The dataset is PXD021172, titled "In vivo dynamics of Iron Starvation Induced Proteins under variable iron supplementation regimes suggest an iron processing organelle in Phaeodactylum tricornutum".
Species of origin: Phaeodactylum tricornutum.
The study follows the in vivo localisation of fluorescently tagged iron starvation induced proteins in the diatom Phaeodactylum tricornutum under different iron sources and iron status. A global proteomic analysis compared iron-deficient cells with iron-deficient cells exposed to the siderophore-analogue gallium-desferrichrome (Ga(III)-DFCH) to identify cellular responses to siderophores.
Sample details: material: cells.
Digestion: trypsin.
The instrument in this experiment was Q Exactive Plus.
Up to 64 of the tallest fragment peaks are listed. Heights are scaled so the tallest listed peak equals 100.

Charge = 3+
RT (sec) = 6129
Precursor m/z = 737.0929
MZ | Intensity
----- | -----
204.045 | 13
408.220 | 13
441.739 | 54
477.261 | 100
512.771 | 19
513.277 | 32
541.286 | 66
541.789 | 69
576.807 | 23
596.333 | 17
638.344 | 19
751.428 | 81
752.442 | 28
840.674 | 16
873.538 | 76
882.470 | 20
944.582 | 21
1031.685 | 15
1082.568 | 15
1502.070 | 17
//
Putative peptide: (+57.02)-TPSPVVLMAAGALAGSAATLLLK (confidence 25%)
Precursor neutral mass: 2208.257 Da
Ion assignments: 873.538 -> y9; 944.582 -> y10; 638.344 -> b6; 751.428 -> b7; 882.470 -> b8